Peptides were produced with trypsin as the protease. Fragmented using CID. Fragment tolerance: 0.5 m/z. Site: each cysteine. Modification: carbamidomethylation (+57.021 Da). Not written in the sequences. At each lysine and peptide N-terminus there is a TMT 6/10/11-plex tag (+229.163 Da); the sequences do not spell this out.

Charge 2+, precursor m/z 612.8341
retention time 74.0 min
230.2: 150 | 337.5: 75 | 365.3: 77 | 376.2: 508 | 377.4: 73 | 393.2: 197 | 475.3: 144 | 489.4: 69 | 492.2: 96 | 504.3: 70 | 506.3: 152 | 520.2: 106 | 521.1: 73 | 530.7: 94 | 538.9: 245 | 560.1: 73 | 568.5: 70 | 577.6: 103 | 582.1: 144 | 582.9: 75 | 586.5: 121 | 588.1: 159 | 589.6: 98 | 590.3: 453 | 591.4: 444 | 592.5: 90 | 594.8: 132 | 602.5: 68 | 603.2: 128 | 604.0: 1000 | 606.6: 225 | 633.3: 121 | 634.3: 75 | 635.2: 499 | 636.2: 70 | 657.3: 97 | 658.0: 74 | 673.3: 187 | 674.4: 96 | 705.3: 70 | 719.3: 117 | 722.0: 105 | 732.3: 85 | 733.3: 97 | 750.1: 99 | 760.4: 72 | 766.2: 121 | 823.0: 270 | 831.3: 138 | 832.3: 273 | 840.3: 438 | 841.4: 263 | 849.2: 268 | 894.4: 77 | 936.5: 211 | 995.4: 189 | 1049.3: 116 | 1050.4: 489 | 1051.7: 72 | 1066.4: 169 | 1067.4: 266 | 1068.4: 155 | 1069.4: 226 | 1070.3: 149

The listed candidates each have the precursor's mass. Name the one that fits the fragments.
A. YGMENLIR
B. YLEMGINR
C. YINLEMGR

Answer: B

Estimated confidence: very strong
Annotated peaks:
ion	m/z
y4 2+	230.2
y5	590.3
y6	719.3
y7	832.3
b1	393.2
b2	506.3
b3	635.2
b4	766.2
b6	936.5
b7	1050.4
a1	365.3
prec-H2O 2+	604.0
b3 isotope	636.2